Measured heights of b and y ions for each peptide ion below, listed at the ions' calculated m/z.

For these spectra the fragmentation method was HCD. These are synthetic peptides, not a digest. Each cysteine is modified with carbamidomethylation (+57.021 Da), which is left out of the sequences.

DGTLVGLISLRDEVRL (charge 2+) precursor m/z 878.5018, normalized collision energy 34
132.1019 2 "y1"
173.0557 2 "b2"
274.1034 28 "b3"
288.2030 2 "y2"
387.1874 12 "b4"
387.2714 42 "y3"
486.2558 3 "b5"
494.2827 4 "y8^2"
516.3140 31 "y4"
543.2773 2 "b6"
631.3409 9 "y5"
635.8775 6 "y11^2"
656.3614 5 "b7"
685.4117 4 "y12^2"
812.9545 15 "b15^2"
820.9883 100 "y15^2"
856.4775 6 "b9"
987.5582 3 "y8"
1125.6626 8 "b11"
1240.6896 23 "b12"
1270.7478 4 "y11"
1369.7322 17 "b13"
1468.8005 2 "b14"

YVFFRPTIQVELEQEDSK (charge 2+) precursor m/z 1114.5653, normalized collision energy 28
147.1128 5 "y1"
234.1448 100 "y2"
263.1390 8 "b2"
349.1718 41 "y3"
410.2074 7 "b3"
478.2144 33 "y4"
606.2729 44 "y5"
690.8691 16 "b11^2"
713.3770 47 "b5"
735.3156 24 "y6"
848.3996 33 "y7"
909.9653 15 "y15^2"
940.4831 8 "b15^2"
977.4422 26 "y8"
983.4995 58 "y16^2"
1024.5615 24 "b8"
1076.5106 6 "y9"
1152.6200 27 "b9"
1204.5692 8 "y10"
1251.6885 39 "b10"
1380.7311 38 "b11"
1493.8151 24 "b12"
1515.7537 22 "y13"
1622.8577 23 "b13"

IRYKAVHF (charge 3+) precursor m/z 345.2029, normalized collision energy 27
166.0863 78 "y1"
237.1290 26 "y4^2"
270.1924 46 "b2"
303.1452 96 "y2"
316.6976 20 "b5^2"
402.2136 24 "y3"
433.2558 23 "b3"
434.7612 100 "b7^2"
460.7587 18 "y7^2"
473.2507 44 "y4"
561.3508 25 "b4"
601.3456 15 "y5"
632.3879 10 "b5"
731.4563 17 "b6"

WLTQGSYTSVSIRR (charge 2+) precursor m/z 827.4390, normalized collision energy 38
175.1190 100 "y1"
300.1707 56 "b2"
401.2183 22 "b3"
531.3362 11 "y4"
627.3335 18 "y11^2"
677.8573 55 "y12^2"
717.4366 9 "y6"
734.3994 33 "y13^2"
981.5476 11 "y8"
1068.5796 15 "y9"
1125.6011 25 "y10"
1253.6597 13 "y11"
1354.7074 29 "y12"
1479.7590 15 "b13"

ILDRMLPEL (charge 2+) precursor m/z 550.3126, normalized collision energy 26
132.1019 16 "y1"
227.1754 5 "b2"
261.1445 2 "y2"
315.1756 1 "b5^2"
358.1973 58 "y3"
371.7177 5 "b6^2"
420.2440 12 "b7^2"
471.2813 4 "y4"
484.7653 8 "b8^2"
498.3035 2 "b4"
629.3439 8 "b5"
742.4280 100 "b6"
758.4229 1 "y6"
873.4499 18 "y7"
968.5234 34 "b8"
986.5339 9 "y8"